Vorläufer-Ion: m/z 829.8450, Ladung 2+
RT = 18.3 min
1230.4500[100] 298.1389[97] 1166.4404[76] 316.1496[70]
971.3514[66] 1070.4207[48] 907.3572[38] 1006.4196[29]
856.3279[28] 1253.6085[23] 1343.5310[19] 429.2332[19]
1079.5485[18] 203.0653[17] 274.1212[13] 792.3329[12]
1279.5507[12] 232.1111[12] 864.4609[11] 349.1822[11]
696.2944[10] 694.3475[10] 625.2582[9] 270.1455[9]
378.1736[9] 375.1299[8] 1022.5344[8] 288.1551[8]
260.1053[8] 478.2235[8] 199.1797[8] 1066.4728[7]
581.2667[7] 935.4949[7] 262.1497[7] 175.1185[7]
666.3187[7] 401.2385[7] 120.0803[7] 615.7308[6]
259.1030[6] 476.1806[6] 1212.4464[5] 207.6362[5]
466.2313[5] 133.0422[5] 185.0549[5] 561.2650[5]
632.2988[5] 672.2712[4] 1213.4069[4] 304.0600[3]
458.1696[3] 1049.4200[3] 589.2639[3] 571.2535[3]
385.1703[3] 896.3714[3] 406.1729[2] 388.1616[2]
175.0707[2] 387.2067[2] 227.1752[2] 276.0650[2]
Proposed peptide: DSLIC[Carbamidomethyl]VDC[Carbamidomethyl]AM[Oxidation]ESSR
P(correct): 0.99
Modified residues: carbamidomethylation on C5, carbamidomethylation on C8 and oxidation on M10; Chemical formula: C63H107N19O27S3; Error: +0.5 ppm; Explained intensity: 73%; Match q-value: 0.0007; Protein match: Ubl carboxyl-terminal hydrolase 18 (USP18, Q9UMW8); Residues: 174-187; Organism: Homo sapiens
Peak identities: Imm-C(cam) (133.0422), a2 (175.0707), y1 (175.1185), b2-18 (185.0549), int. LI-28 (199.1797), b2 (203.0653), int. LI (227.1752), int. C[Carbamidomethyl]V-28 (232.1111), int. C[Carbamidomethyl]V (260.1053), y2 (262.1497), int. IC[Carbamidomethyl] (274.1212), int. DC[Carbamidomethyl] (276.0650), a3 (288.1551), b3-18 (298.1389), b3 (316.1496), y3 (349.1822), int. C[Carbamidomethyl]VD (375.1299), int. LIC[Carbamidomethyl] (387.2067), a4 (401.2385), b4 (429.2332), y4 (478.2235), a5 (561.2650), b5-18 (571.2535), b5 (589.2639), y10^2+ (615.7308), y5 (625.2582), y6-64 (632.2988), y11^2+ (672.2712), y6 (696.2944), y7-64 (792.3329), y7 (856.3279), y8-64 (907.3572), y8 (971.3514), y9-64 (1006.4196), y9 (1070.4207), y10-18 (1212.4464), y10 (1230.4500), y11 (1343.5310)

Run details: The sample was sourced from Homo sapiens. The study asks which features make USP18 specific for deconjugating ISG15, by comparison with its inactive paralog USP41. For mass spectrometry, USP18 was expressed in HEK293T cells, pulled down by FLAG immunoprecipitation (with FLAG-tagged ISG15), and the USP18 gel band was analysed for interactors and post-translational modifications against a control pulldown. Recorded for this sample: strain: HEK293T; material: cells (immunoprecipitate gel band); extract: anti-FLAG immunoprecipitation. Enzyme: trypsin. Fragment spectra were generated by HCD and measured on Q Exactive HF.